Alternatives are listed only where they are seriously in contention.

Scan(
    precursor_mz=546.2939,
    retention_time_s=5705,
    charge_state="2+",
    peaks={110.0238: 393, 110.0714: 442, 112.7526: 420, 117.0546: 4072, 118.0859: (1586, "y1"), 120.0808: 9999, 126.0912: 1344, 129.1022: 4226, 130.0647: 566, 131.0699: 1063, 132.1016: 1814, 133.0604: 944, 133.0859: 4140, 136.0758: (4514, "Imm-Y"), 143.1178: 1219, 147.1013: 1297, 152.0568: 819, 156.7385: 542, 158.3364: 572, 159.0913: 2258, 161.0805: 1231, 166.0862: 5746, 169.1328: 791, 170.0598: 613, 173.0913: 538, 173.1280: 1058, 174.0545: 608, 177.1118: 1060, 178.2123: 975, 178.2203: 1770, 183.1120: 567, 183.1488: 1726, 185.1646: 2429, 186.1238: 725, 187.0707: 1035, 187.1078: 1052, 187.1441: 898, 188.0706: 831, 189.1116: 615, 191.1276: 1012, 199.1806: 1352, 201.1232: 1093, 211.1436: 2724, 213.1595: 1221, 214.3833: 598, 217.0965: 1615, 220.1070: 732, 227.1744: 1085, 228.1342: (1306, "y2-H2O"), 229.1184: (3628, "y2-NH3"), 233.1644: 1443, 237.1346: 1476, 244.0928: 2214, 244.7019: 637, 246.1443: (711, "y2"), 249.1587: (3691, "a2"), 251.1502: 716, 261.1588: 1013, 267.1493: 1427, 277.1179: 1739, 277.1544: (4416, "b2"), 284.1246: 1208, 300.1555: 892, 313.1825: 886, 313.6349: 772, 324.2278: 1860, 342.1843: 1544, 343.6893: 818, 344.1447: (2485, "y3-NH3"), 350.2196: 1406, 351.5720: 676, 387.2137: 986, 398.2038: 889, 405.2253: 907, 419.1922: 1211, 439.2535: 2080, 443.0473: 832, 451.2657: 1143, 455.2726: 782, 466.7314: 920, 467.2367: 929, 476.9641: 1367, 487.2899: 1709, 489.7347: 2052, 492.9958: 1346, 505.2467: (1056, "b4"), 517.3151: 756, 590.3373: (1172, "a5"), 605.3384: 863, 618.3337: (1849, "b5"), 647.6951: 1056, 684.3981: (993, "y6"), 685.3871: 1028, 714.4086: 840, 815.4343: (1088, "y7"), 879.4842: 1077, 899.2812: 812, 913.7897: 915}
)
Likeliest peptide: YLMPIIDQV
Posterior probability: 99%
Modified residues: none | Molecular formula: C51H82N10O14S | Theoretical neutral mass: 1090.5733 Da | Mass error: -0.0 ppm | Matched intensity: 20% | Backbone bonds with an ion: 6 of 8 | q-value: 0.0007 | Protein match: TBC1 domain family member 20 (TBC1D20, Q96BZ9) | Position in protein: 191-199 | Species: Homo sapiens | Neutral mass: 1090.573 Da | Order taken from the database: Y1-L2, I6-D7

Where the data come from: Species of origin: Homo sapiens. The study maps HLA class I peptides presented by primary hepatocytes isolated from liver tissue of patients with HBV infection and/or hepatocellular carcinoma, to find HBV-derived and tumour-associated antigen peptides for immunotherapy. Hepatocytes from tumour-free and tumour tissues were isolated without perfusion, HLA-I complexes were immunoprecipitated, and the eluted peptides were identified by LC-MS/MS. Conditions of this sample: extract: HLA-I bound peptides (immunoprecipitation). The peptides were analyzed without enzymatic digestion. Acquisition details: instrument Orbitrap Fusion Lumos, fragmentation HCD.